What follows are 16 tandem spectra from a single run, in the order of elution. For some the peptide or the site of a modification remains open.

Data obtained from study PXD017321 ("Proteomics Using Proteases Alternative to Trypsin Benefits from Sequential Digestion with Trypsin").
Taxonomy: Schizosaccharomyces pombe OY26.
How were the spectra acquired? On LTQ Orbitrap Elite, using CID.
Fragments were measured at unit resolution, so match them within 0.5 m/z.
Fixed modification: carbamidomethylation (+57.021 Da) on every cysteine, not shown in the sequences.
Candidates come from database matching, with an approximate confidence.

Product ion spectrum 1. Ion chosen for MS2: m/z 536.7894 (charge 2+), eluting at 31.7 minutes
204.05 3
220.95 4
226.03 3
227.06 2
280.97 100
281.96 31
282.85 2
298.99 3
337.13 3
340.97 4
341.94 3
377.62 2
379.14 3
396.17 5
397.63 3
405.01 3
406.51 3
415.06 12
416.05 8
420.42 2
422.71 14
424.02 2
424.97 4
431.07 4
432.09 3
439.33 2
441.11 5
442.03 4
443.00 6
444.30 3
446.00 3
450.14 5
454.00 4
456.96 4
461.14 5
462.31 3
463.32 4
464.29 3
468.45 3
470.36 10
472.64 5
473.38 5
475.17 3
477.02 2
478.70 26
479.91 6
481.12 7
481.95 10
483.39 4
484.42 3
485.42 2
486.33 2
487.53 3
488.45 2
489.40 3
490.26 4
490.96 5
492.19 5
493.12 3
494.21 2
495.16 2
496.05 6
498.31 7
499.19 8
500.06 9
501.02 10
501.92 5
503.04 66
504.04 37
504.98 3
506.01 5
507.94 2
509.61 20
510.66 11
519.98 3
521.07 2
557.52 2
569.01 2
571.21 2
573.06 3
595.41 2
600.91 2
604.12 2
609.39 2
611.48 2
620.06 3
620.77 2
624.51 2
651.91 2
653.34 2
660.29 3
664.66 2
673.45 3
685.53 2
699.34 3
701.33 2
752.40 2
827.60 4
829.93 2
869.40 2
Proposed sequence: no peptide assigned

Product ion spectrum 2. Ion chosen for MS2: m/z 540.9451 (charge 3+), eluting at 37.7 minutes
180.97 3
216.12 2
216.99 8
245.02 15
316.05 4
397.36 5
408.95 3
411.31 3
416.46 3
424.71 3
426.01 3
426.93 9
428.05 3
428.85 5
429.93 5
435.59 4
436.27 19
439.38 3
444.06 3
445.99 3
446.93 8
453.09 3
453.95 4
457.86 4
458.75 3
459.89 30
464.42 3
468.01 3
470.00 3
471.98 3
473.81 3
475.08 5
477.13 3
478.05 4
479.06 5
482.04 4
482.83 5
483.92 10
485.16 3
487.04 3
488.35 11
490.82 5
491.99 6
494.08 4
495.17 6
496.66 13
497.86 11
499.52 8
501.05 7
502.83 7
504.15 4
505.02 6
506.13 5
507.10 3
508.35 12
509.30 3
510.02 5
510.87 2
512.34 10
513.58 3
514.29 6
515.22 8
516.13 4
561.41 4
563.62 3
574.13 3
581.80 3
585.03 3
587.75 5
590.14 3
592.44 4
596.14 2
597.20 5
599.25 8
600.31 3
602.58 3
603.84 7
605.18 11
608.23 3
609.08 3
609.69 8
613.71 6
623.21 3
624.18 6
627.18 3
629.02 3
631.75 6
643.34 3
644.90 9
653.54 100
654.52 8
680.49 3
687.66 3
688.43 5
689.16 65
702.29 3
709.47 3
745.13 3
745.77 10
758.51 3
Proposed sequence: DEAPNRTQGHRAGVI, 95%
Elemental formula: C66H109N25O23
Precursor error: +0.4 ppm
Taxon: Schizosaccharomyces pombe
Peak identities:
- 245.02: b(2)
- 316.05: b(3)
- 436.27: y(12)^3
- 459.89: y(13)^3
- 605.18: y(11)^2
- 653.54: y(12)^2
- 689.16: y(13)^2
- 709.47: y(7)
- 745.77: b(14)^2

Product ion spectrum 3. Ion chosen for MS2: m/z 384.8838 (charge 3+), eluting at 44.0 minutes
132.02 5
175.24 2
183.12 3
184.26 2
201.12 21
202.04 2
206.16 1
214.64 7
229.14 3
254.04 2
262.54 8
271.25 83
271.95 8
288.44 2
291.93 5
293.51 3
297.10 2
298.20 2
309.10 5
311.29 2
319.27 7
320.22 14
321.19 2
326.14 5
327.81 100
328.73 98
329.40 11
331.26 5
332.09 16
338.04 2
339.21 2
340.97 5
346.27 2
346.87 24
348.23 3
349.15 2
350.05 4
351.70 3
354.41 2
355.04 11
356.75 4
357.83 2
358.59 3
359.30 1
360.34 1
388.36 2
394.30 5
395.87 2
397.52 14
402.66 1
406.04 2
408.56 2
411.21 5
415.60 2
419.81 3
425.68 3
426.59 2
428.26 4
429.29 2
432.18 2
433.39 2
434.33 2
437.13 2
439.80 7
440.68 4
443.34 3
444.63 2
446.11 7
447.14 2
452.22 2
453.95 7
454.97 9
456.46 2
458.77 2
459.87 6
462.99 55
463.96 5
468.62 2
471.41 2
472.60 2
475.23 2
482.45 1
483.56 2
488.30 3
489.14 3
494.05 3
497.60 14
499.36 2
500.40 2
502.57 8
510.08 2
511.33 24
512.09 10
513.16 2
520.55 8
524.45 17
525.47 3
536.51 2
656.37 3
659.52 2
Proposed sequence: DLHKEREIL, 85%; alternatively another sequence or form, 15%
Elemental formula: C50H85N15O16
Precursor error: -0.3 ppm
Taxon: Schizosaccharomyces pombe
Peak identities:
- 132.02: y(1)
- 201.12: a(2)
- 229.14: b(2)
- 346.87: y(8)^3
- 454.97: b(7)^2
- 462.99: y(7)^2
- 502.57: b(8)-18^2
- 511.33: b(8)^2

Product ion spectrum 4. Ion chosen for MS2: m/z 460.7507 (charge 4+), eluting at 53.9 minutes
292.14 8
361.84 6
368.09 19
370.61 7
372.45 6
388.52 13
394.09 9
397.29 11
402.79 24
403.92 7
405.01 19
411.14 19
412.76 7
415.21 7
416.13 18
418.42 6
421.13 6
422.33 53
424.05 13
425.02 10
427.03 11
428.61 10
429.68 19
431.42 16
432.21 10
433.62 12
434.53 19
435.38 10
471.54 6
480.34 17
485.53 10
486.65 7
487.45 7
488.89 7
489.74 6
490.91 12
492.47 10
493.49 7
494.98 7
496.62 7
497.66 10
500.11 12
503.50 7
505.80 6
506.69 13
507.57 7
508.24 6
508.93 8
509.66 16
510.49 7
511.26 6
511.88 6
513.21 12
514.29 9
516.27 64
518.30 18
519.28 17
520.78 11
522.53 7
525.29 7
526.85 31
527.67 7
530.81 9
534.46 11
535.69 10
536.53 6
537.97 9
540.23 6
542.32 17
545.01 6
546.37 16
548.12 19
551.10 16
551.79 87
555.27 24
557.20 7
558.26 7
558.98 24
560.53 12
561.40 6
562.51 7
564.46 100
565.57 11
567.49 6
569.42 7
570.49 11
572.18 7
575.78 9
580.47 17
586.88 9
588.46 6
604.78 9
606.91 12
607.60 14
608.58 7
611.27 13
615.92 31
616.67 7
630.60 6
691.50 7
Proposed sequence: no confident match

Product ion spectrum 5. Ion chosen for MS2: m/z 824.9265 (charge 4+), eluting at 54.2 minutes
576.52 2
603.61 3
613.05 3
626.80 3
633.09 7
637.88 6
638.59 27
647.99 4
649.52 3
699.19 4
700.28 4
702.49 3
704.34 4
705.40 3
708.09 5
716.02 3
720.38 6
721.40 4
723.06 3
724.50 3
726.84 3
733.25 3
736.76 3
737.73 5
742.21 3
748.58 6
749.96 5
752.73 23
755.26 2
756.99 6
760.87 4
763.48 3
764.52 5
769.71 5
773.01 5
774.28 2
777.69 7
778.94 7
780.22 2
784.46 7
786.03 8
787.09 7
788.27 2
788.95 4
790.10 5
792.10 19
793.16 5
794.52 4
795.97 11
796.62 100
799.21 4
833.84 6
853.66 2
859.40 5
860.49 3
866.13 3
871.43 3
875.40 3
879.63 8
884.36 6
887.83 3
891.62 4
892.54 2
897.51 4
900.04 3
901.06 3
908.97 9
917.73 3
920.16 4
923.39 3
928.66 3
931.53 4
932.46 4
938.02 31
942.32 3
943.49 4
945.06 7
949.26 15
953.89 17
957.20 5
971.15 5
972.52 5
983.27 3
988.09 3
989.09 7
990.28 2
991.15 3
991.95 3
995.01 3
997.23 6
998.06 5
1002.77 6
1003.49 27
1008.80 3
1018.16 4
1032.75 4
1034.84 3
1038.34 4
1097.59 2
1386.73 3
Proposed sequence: DASPVSSRASGALGEKGRYIAPHLRAGSGRESG, 95%
Elemental formula: C137H226N48O47
Precursor error: -0.0 ppm
Taxon: Schizosaccharomyces pombe
Peak identities:
- 720.38: y(8)
- 871.43: b(9)

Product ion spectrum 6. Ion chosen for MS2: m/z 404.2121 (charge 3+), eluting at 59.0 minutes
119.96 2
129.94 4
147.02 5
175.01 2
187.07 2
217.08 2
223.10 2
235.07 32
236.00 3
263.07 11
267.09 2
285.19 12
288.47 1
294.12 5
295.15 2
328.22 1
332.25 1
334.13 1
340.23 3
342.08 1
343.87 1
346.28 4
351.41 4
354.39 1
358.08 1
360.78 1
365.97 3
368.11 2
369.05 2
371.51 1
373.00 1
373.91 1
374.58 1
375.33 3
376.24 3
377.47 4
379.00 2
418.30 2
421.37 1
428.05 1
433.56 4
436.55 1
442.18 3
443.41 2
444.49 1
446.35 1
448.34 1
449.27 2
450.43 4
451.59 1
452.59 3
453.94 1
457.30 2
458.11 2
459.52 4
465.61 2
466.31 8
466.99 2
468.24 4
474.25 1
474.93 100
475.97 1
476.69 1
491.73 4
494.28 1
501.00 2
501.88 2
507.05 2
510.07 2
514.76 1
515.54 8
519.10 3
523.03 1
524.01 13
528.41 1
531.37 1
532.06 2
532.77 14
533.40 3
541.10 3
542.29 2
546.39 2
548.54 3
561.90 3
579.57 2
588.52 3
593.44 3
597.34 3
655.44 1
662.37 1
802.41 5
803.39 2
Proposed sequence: DFGKNKNLFQ, 95%
Elemental formula: C55H83N15O16
Precursor error: +0.2 ppm
Taxon: Schizosaccharomyces pombe
Peak identities:
- 147.02: y(1)
- 235.07: a(2)
- 263.07: b(2)
- 294.12: y(2)
- 474.93: y(8)^2
- 524.01: b(9)-18^2
- 532.77: b(9)^2
- 548.54: y(9)^2

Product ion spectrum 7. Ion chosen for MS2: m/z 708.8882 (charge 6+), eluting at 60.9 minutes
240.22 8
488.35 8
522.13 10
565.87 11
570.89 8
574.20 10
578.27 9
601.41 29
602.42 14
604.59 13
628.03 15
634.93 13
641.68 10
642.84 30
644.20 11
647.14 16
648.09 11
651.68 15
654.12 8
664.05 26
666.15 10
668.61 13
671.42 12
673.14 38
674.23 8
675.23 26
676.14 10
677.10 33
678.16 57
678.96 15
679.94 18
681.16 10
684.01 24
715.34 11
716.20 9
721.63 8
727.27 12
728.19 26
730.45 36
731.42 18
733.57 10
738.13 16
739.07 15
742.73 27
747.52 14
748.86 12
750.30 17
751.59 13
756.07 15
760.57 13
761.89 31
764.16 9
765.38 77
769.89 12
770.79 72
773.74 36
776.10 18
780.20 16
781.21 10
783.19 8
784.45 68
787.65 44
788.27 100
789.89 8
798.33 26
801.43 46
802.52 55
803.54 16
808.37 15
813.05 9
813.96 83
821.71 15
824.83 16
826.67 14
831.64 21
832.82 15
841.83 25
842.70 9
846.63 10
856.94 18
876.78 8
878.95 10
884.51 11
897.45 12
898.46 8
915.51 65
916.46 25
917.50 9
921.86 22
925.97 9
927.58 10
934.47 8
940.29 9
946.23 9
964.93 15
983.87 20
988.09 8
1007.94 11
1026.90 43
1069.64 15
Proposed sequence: DAKINEAKKRFNEHKEKLGAIRGGGSLQEKNAELRAEL, 98%
Elemental formula: C182H307N59O58
Precursor error: -0.7 ppm
Taxon: Schizosaccharomyces pombe
Peak identities:
- 488.35: y(4)
- 601.41: y(5)
- 602.42: y(5)+i
- 671.42: b(6)
- 730.45: y(6)
- 731.42: y(6)+i
- 784.45: y(7)-17
- 801.43: y(7)
- 813.96: y(23)^3
- 915.51: y(8)
- 916.46: y(8)+i

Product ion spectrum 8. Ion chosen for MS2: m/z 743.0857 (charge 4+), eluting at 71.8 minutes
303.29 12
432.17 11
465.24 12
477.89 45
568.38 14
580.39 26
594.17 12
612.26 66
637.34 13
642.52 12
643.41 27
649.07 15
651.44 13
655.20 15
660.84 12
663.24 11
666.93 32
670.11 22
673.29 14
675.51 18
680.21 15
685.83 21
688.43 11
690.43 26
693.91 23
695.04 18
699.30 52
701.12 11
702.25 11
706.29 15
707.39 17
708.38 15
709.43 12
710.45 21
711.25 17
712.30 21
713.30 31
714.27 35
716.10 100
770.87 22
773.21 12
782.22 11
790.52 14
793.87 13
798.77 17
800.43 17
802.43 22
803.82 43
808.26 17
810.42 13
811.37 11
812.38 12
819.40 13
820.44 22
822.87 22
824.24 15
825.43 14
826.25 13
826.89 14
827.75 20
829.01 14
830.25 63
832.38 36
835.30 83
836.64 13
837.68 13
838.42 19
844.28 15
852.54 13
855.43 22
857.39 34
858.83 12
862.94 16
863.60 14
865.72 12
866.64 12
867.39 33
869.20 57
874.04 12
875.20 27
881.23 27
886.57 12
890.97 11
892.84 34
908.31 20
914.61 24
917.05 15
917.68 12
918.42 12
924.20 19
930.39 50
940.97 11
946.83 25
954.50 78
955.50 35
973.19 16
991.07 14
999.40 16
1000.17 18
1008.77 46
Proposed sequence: no peptide assigned

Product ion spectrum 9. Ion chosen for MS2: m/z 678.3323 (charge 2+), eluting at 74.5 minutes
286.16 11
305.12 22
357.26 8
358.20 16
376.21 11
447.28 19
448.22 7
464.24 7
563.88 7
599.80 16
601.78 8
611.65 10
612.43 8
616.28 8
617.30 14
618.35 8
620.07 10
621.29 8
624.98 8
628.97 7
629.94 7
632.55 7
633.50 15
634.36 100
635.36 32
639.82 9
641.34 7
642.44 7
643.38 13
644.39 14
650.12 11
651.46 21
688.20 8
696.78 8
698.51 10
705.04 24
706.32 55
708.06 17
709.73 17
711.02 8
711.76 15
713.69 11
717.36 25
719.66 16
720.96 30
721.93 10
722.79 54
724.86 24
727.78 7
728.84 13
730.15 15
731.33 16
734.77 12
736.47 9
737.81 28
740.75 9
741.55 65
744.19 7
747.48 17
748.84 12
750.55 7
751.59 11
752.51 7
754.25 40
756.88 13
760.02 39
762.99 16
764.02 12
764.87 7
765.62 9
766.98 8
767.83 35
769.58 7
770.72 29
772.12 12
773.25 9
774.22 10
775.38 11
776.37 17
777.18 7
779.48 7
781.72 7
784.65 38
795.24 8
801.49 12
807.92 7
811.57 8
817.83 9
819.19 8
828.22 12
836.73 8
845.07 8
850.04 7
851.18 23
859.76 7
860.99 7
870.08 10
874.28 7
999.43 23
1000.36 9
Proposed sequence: unknown

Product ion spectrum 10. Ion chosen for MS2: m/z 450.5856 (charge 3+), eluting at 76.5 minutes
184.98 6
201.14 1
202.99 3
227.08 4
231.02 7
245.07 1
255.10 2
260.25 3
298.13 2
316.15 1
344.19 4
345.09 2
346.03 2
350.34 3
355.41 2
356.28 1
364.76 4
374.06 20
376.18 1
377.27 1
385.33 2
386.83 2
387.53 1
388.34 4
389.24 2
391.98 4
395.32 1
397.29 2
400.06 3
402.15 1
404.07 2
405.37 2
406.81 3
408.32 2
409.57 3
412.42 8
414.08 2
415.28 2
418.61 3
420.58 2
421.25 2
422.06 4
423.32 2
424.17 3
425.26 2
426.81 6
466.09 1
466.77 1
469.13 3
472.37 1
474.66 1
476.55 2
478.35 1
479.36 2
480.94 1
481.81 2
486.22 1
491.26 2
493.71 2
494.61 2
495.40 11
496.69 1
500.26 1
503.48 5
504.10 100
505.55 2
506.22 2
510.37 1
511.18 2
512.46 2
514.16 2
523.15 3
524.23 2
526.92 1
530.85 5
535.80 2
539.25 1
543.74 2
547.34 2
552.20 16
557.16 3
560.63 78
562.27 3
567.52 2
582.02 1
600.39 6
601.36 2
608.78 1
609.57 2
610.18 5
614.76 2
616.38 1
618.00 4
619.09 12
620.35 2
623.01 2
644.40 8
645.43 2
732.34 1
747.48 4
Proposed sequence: DDIFSRVEKKL, 95%
Elemental formula: C60H100N16O19
Precursor error: -0.1 ppm
Taxon: Schizosaccharomyces pombe
Peak identities:
- 231.02: b(2)
- 260.25: y(2)
- 344.19: b(3)
- 374.06: y(9)^3
- 388.34: y(3)
- 491.26: b(4)
- 504.10: y(8)^2
- 552.20: y(9)-17^2
- 560.63: y(9)^2

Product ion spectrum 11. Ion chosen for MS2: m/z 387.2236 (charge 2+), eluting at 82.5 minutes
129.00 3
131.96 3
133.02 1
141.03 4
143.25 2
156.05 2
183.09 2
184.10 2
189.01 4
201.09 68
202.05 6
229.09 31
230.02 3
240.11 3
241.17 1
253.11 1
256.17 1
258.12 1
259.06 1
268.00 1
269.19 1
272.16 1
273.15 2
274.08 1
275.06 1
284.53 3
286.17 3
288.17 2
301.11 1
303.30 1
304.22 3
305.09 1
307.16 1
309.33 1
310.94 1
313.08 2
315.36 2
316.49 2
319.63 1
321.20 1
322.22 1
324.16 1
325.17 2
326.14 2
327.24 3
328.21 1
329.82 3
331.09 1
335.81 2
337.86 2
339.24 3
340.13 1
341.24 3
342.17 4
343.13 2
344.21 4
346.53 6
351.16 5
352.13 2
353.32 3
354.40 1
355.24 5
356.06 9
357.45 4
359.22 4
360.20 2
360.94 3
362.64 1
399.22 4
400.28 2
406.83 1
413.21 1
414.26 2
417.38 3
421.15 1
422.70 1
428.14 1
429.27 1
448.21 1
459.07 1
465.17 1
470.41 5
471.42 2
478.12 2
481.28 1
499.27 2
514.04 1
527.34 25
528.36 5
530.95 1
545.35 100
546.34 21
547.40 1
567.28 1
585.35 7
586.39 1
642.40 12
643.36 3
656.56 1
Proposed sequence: DIKIDGI, 90%
Elemental formula: C34H60N8O12
Precursor error: -0.5 ppm
Taxon: Schizosaccharomyces pombe
Peak identities:
- 189.01: y(2)
- 201.09: a(2)
- 229.09: b(2)
- 286.17: y(3)-18
- 304.22: y(3)
- 339.24: b(3)-18
- 399.22: y(4)-18
- 417.38: y(4)
- 470.41: b(4)
- 471.42: b(4)+i
- 527.34: y(5)-18
- 545.35: y(5)
- 546.34: y(5)+i
- 585.35: b(5)
- 586.39: b(5)+i
- 642.40: b(6)
- 643.36: b(6)+i

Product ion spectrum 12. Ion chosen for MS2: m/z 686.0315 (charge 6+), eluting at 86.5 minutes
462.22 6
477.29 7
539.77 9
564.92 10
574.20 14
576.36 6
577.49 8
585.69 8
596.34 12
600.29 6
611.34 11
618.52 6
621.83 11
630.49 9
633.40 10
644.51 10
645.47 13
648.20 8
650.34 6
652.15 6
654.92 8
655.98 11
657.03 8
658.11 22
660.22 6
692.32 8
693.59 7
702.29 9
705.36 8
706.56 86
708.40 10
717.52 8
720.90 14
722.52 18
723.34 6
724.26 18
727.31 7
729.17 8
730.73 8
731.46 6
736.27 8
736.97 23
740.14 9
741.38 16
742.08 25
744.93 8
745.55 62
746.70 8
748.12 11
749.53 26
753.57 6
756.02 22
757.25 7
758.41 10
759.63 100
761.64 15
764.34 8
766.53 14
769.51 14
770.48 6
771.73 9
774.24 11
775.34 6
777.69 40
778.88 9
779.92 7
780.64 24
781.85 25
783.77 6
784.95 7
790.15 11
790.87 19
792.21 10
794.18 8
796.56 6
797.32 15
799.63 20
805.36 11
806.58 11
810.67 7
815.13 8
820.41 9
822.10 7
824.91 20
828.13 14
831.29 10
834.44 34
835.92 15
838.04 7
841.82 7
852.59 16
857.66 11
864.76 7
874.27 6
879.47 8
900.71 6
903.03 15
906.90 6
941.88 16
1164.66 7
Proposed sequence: none found

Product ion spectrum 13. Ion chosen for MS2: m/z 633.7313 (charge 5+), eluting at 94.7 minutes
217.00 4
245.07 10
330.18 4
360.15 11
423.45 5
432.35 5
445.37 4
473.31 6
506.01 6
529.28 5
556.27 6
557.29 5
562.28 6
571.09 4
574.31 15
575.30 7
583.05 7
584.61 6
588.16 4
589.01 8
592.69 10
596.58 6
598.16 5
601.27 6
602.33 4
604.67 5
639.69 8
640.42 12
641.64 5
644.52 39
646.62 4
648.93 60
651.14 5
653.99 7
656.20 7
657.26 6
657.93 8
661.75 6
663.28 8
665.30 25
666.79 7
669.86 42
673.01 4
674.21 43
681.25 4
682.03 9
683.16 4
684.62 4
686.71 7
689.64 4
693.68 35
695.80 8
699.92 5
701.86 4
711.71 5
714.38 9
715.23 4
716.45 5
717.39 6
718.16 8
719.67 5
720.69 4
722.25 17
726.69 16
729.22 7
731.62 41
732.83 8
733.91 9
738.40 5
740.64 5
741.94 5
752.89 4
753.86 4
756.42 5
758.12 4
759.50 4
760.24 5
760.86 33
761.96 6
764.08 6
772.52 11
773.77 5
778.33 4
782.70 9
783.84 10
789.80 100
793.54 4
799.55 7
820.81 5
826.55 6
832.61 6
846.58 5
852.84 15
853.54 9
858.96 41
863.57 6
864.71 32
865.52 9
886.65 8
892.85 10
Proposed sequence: DEDITPQSSNWQTVAKQIIFPEAYKKK, 90%
Elemental formula: C143H222N36O45
Precursor error: +0.4 ppm
Taxon: Schizosaccharomyces pombe
Peak identities:
- 245.07: b(2)
- 360.15: b(3)
- 473.31: b(4)
- 574.31: b(5)
- 575.30: b(5)+i
- 589.01: y(15)^3
- 693.68: y(17)^3
- 731.62: y(18)^3
- 760.86: y(19)^3
- 782.70: y(13)^2
- 789.80: y(20)^3
- 863.57: y(7)
- 864.71: y(22)^3

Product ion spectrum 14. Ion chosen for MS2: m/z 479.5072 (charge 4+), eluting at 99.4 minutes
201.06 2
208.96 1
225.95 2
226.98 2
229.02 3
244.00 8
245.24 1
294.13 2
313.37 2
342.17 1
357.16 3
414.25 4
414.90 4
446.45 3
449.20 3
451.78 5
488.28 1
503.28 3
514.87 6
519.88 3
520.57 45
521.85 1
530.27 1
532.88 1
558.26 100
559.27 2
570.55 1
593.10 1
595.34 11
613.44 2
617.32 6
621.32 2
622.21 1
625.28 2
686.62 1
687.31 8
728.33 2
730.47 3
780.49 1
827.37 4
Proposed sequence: DQLWMSRFLLHRIAE, 95%
Elemental formula: C87H135N25O22S
Precursor error: +3.3 ppm
Taxon: Schizosaccharomyces pombe
Peak identities:
- 201.06: y(2)-18
- 244.00: b(2)
- 313.37: y(5)^2
- 357.16: b(3)
- 520.57: y(12)^3
- 558.26: y(13)^3
- 621.32: y(10)^2
- 625.28: y(5)
- 687.31: y(11)^2

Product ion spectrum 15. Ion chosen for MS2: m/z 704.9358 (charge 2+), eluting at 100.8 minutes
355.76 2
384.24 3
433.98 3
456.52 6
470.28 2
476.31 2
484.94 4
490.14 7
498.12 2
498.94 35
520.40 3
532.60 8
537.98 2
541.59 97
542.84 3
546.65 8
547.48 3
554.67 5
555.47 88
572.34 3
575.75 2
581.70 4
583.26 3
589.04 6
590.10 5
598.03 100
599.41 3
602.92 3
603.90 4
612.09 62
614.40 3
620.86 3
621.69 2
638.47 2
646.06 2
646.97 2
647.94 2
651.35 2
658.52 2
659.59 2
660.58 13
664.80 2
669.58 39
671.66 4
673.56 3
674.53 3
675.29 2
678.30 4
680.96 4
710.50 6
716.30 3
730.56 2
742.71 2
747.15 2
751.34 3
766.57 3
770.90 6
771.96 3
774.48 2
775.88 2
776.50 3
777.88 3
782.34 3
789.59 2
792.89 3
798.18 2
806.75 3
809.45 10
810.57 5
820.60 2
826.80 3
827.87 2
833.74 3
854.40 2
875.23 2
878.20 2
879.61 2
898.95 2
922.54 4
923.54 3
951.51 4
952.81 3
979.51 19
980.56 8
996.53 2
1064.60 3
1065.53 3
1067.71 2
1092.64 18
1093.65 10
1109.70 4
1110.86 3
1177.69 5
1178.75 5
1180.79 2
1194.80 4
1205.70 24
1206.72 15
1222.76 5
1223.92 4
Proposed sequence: [Acetyl]-SATRRIVLGLIPA, 98%
Elemental formula: C63H113N19O17
Precursor error: +0.6 ppm
Taxon: Schizosaccharomyces pombe
Peak identities:
- 470.28: y(5)
- 498.94: b(9)^2
- 555.47: b(10)^2
- 612.09: b(11)^2
- 614.40: b(5)
- 660.58: b(12)^2
- 809.45: b(7)-17
- 810.57: b(7)-17+i
- 922.54: b(8)-17
- 923.54: b(8)-17+i
- 979.51: b(9)-17
- 980.56: b(9)-17+i
- 996.53: b(9)
- 1092.64: b(10)-17
- 1093.65: b(10)-17+i
- 1109.70: b(10)
- 1110.86: b(10)+i
- 1205.70: b(11)-17
- 1206.72: b(11)-17+i
- 1222.76: b(11)
- 1223.92: b(11)+i

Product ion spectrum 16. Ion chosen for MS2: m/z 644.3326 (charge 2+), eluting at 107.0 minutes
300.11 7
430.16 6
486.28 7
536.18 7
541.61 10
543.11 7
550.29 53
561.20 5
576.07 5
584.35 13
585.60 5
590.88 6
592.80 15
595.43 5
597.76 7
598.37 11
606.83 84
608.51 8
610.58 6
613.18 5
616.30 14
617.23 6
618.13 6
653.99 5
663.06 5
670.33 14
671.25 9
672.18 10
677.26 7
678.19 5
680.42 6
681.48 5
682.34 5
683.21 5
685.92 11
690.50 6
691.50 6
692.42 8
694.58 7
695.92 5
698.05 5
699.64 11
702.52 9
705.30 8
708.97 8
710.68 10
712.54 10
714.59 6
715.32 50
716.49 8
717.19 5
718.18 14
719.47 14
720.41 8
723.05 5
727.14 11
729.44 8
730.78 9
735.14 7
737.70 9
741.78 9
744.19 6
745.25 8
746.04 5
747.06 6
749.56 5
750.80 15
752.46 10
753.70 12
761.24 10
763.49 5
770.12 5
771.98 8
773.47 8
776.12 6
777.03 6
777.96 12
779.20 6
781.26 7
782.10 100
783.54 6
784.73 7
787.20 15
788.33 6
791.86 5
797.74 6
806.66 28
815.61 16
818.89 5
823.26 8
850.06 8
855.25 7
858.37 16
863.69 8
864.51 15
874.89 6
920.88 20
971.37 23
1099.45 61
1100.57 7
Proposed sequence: DELHSYLLQIG, 85%; alternatively another sequence or form, 15%
Elemental formula: C58H90N14O19
Precursor error: -0.0 ppm
Taxon: Schizosaccharomyces pombe
Peak identities:
- 300.11: y(3)-17
- 430.16: y(4)
- 550.29: b(9)^2
- 606.83: b(10)^2
- 727.14: b(6)-18
- 745.25: b(6)
- 858.37: b(7)
- 971.37: b(8)
- 1099.45: b(9)
- 1100.57: b(9)+i